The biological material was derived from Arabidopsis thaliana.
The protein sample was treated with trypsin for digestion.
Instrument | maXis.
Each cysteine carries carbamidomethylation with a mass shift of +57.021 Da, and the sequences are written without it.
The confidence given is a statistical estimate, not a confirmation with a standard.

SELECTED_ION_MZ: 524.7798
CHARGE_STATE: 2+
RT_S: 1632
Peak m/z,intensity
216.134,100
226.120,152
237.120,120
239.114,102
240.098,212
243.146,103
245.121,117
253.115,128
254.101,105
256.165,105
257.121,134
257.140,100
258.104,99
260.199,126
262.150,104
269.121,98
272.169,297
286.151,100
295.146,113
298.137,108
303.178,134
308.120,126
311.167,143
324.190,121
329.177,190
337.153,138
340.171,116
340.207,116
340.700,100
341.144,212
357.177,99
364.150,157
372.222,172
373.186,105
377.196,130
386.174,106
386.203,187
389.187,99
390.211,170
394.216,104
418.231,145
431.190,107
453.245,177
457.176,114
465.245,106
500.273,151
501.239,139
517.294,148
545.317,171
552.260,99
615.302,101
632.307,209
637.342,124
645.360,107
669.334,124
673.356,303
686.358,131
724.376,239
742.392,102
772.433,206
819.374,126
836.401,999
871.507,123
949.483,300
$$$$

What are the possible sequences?
VLGFNQSQR (0.99)

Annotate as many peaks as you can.
286.151 = y2-NH3, 303.178 = y2, 373.186 = y3-NH3, 390.211 = y3, 501.239 = y4-NH3, 632.307 = y5, 819.374 = y7-NH3, 836.401 = y7, 949.483 = y8

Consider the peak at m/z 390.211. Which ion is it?
Ion: y3. m/z: 390.211. Corresponds to the last 3 residues (SQR), charge 1+.

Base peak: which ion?
Identity of m/z 836.401: y7 - the last 7 residues (GFNQSQR), charge 1+.